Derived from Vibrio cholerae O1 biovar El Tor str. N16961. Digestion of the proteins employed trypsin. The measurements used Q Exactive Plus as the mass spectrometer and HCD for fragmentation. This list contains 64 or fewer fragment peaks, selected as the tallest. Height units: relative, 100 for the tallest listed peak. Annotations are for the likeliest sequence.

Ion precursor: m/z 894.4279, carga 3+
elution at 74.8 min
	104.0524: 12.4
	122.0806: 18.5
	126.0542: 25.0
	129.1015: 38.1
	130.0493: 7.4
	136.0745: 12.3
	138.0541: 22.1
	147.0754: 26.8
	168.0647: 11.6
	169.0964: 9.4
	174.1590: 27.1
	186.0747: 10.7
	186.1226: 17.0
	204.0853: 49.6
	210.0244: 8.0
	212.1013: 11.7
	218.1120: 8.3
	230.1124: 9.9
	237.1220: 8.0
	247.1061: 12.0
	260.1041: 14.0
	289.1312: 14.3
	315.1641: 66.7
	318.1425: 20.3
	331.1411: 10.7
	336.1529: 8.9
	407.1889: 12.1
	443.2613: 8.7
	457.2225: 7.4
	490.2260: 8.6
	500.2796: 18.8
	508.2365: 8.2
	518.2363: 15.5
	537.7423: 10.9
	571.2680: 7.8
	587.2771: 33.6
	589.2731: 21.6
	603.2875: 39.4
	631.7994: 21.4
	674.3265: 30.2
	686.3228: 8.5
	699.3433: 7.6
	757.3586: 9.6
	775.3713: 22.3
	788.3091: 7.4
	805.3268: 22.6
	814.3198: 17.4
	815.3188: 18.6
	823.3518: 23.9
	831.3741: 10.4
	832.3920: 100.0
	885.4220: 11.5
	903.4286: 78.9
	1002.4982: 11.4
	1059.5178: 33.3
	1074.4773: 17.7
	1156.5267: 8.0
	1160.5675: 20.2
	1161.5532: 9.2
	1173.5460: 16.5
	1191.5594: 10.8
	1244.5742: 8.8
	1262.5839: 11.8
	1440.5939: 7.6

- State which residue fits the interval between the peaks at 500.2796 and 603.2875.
  A residue mass of 103.0092, that of cysteine (C), matches the observed gap of 103.0079.

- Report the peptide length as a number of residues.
  Peptide length = 28 residues.

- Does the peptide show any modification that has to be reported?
  No, none to report.

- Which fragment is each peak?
  y1 147.0754
y2 218.1120
y3 315.1641
y4 443.2613
y5 500.2796
y6 603.2875
y7 674.3265
y8 775.3713
y9 832.3920
y10 903.4286
y11 1002.4982
y12 1059.5178
y13 1160.5675
y25^2+ 1173.5460
b3 336.1529
b4 407.1889
b5 508.2365
b8 823.3518
b12 1191.5594
b13 1262.5839
y1-NH3 130.0493
y8-H2O 757.3586
y10-H2O 885.4220
b2-H2O 247.1061
b3-H2O 318.1425
b5-H2O 490.2260
b11-H2O 1074.4773
b13-H2O 1244.5742
a2 237.1220
int(PA) 169.0964
int(GK) 186.1226
int(NP) 212.1013
int(QT) 230.1124
int(MQ) 260.1041
int(CGK) 289.1312
int(AMQ) 331.1411
imm(M) 104.0524
imm(Y) 136.0745

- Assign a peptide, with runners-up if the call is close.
  YTAATSNNPATVAMQTGVAGTACGKPAQ
Estimated probability: 99%